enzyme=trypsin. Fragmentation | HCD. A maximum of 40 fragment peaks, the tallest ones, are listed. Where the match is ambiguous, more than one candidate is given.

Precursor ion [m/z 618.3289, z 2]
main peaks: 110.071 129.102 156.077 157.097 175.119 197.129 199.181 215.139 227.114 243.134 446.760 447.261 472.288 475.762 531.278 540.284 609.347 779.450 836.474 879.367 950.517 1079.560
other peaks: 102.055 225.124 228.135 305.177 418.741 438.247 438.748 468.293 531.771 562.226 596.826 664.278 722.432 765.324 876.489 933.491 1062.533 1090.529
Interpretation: (+43.01)-IENGGLHPVTR
P(correct): 85%
Alternative assignments: anything else, 15%
PTMs: carbamylation on the N-terminus; Calculated mass: 1234.6418 Da; Matched intensity: 55%; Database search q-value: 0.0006; Stretches of unproven order: P8-T10
Peak identities: 102.055 [E immonium], 110.071 [H immonium], 129.102 [a1], 157.097 [b1], 175.119 [y1], 197.129 [int. PV], 228.135 [int. GGL], 305.177 [y5^2], 418.741 [y8^2], 472.288 [y4], 475.762 [y9^2], 531.278 [b10^2], 531.771 [y10-NH3^2], 540.284 [y10^2], 609.347 [y5], 722.432 [y6], 779.450 [y7], 836.474 [y8], 933.491 [y9-NH3], 950.517 [y9], 1062.533 [y10-NH3], 1079.560 [y10]